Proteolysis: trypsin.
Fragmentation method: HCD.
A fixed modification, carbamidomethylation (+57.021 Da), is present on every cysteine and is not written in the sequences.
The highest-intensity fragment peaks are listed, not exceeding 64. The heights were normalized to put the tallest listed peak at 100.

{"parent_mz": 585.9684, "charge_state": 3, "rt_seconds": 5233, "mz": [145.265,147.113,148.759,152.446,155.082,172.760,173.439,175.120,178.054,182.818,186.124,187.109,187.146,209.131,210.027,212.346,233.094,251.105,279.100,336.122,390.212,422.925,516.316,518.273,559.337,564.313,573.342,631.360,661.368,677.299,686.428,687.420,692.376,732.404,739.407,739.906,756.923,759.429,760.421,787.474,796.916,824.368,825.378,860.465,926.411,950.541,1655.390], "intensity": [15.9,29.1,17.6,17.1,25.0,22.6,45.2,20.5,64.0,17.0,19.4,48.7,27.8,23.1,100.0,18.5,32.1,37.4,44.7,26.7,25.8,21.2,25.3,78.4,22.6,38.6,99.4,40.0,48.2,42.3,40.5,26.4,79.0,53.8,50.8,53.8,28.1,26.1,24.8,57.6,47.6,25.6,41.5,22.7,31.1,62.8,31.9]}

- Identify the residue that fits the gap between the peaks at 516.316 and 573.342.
  They sit 57.026 apart, and that matches glycine (G) (residue mass 57.021).

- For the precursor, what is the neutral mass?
  Neutral mass = 3 × (m/z − 1.00728) = 1754.883 Da.

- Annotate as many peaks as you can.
  147.113 -> y1; 516.316 -> y5; 573.342 -> y6; 686.428 -> y7; 787.474 -> y8; 950.541 -> y9; 661.368 -> y13^2+; 739.407 -> y15^2+; 796.916 -> y16^2+; 279.100 -> b2; 336.122 -> b3; 559.337 -> y11-H2O^2+; 251.105 -> a2; 739.906 -> y15^2+ 13C

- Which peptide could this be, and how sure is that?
  YDGVDAGKYTIGLGQAK, probability 0.99

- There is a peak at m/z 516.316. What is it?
  The m/z 516.316 peak is y5, meaning the last 5 residues (LGQAK), charge 1+.

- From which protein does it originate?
  Hydroxymethylglutaryl-CoA synthase, cytoplasmic (HMGCS1, Q01581), residues 39 to 55.

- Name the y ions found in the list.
  y1, y5, y6, y7, y8, y9, y13, y15 and y16.

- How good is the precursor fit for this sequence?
  The error is -0.3 ppm, given a calculated m/z of 585.9686.